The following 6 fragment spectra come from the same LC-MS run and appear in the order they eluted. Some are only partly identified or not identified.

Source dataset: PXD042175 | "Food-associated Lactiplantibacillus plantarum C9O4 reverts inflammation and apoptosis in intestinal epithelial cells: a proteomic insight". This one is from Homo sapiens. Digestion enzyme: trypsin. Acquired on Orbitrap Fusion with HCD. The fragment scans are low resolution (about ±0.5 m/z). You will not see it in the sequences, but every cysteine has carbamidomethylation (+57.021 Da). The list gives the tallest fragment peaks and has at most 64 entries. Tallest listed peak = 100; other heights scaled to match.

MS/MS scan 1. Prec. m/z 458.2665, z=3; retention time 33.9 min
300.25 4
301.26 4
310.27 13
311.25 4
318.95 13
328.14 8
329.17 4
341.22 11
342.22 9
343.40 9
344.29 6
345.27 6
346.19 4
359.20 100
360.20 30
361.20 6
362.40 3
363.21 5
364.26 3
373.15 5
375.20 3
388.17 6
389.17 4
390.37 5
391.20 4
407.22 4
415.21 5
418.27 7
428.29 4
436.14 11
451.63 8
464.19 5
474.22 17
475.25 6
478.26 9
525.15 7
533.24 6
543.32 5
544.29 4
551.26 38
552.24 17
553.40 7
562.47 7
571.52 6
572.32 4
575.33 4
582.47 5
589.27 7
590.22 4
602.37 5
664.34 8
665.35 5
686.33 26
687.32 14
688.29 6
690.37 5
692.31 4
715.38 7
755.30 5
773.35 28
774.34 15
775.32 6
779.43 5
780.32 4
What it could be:
1. NFVLVLSPGALDK (strong)
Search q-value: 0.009; Order taken from the database: N1-L4, V5-L6, G9-A10, L11-K13
Peak annotations: 375.20 = y(3) | 474.22 = b(4) | 686.33 = b(6) | 773.35 = b(7) | 436.14 = b(8)²⁺ | 475.25 = b(4) iso1 | 774.34 = b(7) iso1

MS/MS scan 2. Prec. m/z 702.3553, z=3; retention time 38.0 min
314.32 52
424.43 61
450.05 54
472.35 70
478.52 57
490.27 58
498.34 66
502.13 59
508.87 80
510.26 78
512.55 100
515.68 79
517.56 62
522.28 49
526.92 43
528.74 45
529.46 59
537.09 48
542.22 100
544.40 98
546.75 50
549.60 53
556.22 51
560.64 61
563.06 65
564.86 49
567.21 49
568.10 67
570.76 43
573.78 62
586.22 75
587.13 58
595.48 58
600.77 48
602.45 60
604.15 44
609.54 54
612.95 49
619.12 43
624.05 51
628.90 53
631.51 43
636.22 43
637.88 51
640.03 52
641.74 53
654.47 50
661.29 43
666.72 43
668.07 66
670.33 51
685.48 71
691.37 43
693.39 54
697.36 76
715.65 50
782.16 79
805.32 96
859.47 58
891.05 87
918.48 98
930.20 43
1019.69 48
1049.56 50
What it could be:
1. RPSPAAPDGAPASGTSEPGRAR (strong)
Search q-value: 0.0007; Order taken from the database: R1-G9, A10-S16, P18-R22
Peak annotations: 556.22 = y(5) | 685.48 = y(6) | 628.90 = y(13)²⁺

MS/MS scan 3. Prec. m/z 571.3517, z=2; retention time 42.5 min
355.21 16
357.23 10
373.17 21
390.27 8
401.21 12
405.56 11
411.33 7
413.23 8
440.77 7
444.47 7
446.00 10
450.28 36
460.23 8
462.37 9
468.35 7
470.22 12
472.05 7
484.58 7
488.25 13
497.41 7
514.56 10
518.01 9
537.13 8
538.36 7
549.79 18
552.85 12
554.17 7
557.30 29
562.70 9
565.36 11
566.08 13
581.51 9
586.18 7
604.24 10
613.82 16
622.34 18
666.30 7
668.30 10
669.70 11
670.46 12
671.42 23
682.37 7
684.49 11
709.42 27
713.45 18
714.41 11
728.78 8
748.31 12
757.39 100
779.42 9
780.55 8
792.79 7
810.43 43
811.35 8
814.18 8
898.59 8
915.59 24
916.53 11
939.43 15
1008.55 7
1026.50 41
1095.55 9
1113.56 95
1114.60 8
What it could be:
1. DLKTVLSLPR (strong)
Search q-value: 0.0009; Order taken from the database: L2-K3, L8-R10
Peak annotations: 684.49 = y(6) | 1026.50 = y(9) | 357.23 = b(3) | 557.30 = b(5) | 670.46 = b(6) | 757.39 = b(7) | 666.30 = y(6)-H2O | 1008.55 = y(9)-H2O

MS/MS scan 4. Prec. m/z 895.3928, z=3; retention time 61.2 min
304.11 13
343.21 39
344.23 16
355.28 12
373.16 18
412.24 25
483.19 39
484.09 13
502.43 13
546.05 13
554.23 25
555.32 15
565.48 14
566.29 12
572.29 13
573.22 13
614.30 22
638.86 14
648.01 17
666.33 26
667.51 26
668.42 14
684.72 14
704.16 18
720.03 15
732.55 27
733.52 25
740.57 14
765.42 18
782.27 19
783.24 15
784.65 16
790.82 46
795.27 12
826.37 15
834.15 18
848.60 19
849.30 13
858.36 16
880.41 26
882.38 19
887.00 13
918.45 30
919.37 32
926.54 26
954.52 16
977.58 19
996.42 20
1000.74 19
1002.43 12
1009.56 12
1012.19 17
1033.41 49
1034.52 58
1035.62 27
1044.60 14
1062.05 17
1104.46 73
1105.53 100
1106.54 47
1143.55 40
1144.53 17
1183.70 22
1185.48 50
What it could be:
1. EEGGSTGSAGSDSSTSGSGGAQQRELER (strong)
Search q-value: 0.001; Order taken from the database: E1-G3, S5-G10, S11-S13, S14-S18, G19-L26, E27-R28
Peak annotations: 304.11 = y(2) | 1143.55 = y(10) | 782.27 = y(15)²⁺ | 926.54 = y(18)²⁺ | 1185.48 = y(25)²⁺ | 373.16 = b(4) | 790.82 = b(19)-H2O²⁺ or y(25)³⁺ | 1144.53 = y(10) iso1

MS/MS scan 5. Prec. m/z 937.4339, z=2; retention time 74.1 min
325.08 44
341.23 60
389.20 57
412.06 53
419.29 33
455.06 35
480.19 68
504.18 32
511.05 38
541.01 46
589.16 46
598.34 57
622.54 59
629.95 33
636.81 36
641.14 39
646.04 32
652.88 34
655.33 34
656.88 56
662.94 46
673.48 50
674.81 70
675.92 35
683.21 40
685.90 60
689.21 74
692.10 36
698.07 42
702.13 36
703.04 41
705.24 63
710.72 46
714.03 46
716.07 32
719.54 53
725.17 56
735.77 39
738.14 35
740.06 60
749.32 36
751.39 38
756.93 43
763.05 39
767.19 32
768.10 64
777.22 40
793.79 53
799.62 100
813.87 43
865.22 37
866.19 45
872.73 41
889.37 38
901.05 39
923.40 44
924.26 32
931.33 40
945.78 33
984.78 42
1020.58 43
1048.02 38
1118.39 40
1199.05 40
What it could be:
1. KTTPANPVGPSGGMSDDDK (weak)
Peak annotations: 710.72 = b(7)

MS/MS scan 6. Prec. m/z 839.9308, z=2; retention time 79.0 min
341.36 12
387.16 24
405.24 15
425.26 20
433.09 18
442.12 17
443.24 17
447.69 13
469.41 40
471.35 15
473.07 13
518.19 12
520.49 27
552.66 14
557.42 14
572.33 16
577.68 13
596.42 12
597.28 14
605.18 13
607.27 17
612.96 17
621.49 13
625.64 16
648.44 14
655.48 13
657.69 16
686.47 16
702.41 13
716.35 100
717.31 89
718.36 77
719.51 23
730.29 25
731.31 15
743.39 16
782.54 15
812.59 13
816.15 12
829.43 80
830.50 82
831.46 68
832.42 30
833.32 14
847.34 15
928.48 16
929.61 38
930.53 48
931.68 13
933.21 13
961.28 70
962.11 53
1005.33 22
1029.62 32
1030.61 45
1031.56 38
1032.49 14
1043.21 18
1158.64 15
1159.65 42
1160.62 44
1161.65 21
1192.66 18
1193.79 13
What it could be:
1. VPSSGYGQQGISKTNR (weak)
Peak annotations: 518.19 = y(4) | 605.18 = y(5) | 1031.56 = y(9) | 648.44 = b(7) | 961.28 = b(10) | 830.50 = precursor-H2O²⁺ | 962.11 = b(10) iso1 | 1032.49 = y(9) iso1